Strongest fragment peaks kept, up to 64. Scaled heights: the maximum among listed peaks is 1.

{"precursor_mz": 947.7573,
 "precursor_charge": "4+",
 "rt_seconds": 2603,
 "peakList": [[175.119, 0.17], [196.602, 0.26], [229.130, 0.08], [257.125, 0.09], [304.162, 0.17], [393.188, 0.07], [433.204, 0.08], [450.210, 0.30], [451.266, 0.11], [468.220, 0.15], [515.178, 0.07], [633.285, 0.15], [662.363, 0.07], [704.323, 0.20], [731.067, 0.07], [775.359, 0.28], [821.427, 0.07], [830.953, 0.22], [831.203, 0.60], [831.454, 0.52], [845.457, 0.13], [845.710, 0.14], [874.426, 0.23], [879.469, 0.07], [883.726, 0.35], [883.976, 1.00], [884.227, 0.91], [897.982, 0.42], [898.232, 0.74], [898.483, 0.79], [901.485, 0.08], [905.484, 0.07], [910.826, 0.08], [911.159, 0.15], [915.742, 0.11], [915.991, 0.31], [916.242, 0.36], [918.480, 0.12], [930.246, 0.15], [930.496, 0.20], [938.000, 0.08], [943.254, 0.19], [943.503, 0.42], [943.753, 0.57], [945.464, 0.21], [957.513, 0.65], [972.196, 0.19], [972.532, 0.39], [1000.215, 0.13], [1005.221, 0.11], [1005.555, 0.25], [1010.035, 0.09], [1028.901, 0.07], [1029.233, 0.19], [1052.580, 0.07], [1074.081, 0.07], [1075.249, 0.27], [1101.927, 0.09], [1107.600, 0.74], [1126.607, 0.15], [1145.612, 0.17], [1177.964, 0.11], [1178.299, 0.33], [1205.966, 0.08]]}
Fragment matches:
- 175.12: y1
- 229.13: a4
- 257.13: b4
- 304.16: y2
- 393.19: b6-H2O
- 433.20: y3
- 450.21: b7-H2O
- 451.27: internal PPQK
- 468.22: b7
- 633.29: y5
- 704.32: y6
- 731.07: b23 3+
- 775.36: y7
- 821.43: b18 2+
- 874.43: y8
- 897.98: y37 4+
- 898.23: y37 4+ iso1
- 898.48: y37 4+ iso2
- 901.49: y27 3+
- 910.83: b30 3+
- 911.16: b30 3+ iso1
- 915.74: y38 4+
- 915.99: y38 4+ iso1
- 916.24: y38 4+ iso2
- 918.48: b11
- 943.25: precursor-H2O 4+
- 943.50: precursor-NH3 4+
- 943.75: precursor-NH3 4+ iso1
- 945.46: y9
- 957.51: y29 3+
- 972.20: b32 3+
- 972.53: b32 3+ iso1
- 1000.22: y30 3+
- 1005.22: b33 3+
- 1005.56: b33 3+ iso1
- 1010.04: y21 2+
- 1028.90: b34 3+
- 1029.23: b34 3+ iso1
- 1052.58: b35 3+
- 1074.08: y22 2+
- 1075.25: y32 3+
- 1107.60: y33 3+
- 1126.61: y34 3+
- 1145.61: y35 3+
- 1177.96: y36 3+
- 1178.30: y36 3+ iso1
Matches: {"AGAGPGGPPQKPAPSSQRKPPARPSAAAAAIAVAAAEEER": 0.99}
Elemental formula: C162H267N53O52
Monoisotopic mass: 3786.9878 Da
Error: +3.3 ppm
Share of listed intensity explained: 68%
Species: Homo sapiens
Order taken from the database: A1-G2, P9-Q10, P12-A13, P14-R18, P20-R23, P24-A30, A36-E37

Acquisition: Derived from Homo sapiens. The sample: strain: HEK293; material: cells; fraction: 09. Proteins were cut into peptides with trypsin. Method used for fragmentation: HCD.